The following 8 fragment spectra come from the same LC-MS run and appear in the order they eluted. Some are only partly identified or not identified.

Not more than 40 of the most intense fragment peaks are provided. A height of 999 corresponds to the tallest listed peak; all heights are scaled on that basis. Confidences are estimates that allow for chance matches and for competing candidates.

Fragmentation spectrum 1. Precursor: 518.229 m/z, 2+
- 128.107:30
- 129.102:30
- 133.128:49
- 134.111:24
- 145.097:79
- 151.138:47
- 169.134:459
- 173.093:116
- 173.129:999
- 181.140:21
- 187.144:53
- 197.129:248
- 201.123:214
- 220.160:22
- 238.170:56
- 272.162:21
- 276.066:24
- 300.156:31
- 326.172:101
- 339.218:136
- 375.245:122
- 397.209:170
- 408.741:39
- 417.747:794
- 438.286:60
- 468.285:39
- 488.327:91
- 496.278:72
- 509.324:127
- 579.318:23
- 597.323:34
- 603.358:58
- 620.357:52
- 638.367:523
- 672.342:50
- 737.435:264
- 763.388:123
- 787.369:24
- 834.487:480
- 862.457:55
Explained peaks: none made
Best hit: no confident match

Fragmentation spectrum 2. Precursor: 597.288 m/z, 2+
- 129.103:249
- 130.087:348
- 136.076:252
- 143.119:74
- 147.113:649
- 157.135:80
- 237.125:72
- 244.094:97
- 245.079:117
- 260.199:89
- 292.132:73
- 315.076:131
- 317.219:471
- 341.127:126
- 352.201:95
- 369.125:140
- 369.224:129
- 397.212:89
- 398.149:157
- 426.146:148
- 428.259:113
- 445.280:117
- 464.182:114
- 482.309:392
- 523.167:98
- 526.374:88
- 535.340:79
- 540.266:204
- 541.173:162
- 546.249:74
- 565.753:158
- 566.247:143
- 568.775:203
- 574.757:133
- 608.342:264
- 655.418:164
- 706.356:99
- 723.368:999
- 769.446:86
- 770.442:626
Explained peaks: 129.103 y1-H2O+, 130.087 y1-NH3+, 136.076 Y immonium, 147.113 y1+, 260.199 y2+, 292.132 int(YQ), 317.219 y3+, 445.280 y4+, 464.182 int(DYQG), 608.342 y5+, 723.368 y6+
Best hit: C[+125.0477]K[+114.0429]DYQGIK
Confidence: 0.90

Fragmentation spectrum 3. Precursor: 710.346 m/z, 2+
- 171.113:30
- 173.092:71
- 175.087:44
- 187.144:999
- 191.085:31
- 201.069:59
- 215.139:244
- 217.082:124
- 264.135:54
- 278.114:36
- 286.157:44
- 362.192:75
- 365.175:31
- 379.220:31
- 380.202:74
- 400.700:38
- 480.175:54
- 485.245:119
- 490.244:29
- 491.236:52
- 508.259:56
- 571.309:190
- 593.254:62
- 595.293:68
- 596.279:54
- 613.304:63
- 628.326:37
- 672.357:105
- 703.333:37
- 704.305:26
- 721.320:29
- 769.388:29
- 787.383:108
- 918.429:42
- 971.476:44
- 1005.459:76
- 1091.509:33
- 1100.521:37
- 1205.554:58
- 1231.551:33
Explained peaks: none made
Best hit: no peptide assigned

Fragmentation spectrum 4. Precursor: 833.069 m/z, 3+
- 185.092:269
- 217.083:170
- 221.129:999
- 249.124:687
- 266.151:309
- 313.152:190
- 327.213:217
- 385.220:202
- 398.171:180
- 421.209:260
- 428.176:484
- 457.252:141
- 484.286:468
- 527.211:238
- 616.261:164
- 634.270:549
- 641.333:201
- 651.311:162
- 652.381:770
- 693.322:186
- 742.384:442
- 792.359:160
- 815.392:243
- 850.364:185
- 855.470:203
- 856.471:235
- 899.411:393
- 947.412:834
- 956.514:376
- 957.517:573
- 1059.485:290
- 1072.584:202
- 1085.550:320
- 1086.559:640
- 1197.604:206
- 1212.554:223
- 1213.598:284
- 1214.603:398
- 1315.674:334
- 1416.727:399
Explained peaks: 266.151 int(PAP), 313.152 int(PSQ), 385.220 b3+, 398.171 int(GQDP), 421.209 int(PPPE), 428.176 int(PSQD), 484.286 b4+, 527.211 int(PEGQD), 616.261 y6-H2O+, 634.270 y6+, 641.333 b12-NH3++, 652.381 b6+, 742.384 b14++, 899.411 y9+, 1072.584 b10+
Best hit: K[+114.0429]AAVPAPPPEPEGQDPPAPSQDTS
Confidence: 0.90
Calculated monoisotopic mass: 2496.1769 Da
Share of listed intensity explained: 37%

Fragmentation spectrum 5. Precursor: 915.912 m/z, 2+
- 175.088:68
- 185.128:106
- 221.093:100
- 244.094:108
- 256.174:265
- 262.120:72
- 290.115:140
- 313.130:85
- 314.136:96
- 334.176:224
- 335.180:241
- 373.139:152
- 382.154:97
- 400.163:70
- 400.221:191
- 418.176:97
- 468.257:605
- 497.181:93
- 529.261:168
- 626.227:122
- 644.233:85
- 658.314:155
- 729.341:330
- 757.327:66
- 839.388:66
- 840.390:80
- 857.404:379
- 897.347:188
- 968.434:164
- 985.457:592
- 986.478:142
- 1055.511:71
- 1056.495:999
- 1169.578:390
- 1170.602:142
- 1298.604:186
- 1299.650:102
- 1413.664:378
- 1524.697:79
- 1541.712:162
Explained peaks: none made
Best hit: not identified

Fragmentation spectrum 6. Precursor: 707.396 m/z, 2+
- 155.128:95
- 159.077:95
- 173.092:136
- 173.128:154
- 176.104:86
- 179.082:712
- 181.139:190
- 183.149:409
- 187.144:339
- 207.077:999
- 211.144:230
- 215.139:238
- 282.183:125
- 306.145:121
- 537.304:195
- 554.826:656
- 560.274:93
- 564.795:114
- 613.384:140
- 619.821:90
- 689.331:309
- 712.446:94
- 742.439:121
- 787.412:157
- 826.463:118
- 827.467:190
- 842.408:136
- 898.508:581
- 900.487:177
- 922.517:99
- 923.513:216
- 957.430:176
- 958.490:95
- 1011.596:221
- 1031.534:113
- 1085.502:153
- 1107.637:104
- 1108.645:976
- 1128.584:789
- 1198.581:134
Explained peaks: none made
Best hit: no peptide assigned

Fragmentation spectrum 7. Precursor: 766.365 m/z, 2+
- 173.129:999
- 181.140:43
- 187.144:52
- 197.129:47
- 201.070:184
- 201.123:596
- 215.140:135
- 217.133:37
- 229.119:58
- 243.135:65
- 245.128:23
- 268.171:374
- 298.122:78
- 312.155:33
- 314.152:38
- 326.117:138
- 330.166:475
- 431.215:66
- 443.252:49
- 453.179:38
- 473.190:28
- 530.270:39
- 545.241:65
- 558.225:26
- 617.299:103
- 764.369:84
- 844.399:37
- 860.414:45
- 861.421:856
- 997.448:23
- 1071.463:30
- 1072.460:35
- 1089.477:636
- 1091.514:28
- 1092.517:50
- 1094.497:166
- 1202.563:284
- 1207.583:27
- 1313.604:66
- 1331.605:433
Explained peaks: none made
Best hit: no peptide assigned

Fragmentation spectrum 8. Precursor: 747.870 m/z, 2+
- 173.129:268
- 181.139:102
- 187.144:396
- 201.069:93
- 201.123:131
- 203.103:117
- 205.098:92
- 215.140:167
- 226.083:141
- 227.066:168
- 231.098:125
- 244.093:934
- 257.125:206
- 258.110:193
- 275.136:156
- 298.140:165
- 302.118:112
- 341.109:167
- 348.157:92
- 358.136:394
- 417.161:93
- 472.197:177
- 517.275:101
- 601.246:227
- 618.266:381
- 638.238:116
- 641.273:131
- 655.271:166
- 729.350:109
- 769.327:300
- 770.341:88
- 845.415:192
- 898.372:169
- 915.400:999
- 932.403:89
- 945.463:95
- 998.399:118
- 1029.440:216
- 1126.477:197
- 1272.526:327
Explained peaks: none made
Best hit: unidentified

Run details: Source organism: Homo sapiens. SILAC HAP1 lysates (RIPA, 500 mM NaCl, sonication) pooled 1:1:1, acetone precipitated, trypsin digested; diGly antibody or TiO2 enrichment, SCX fractionation, StageTips; nanoLC C18 55 cm, DDA top15 HCD on Orbitrap. Sample details: strain: HAP1; material: cells; dose: 5 µM; time: 4 hours; extract: diGly (ubiquitin remnant) peptide enrichment. Enzyme used for proteolysis: trypsin. Setup: Q Exactive Plus, HCD.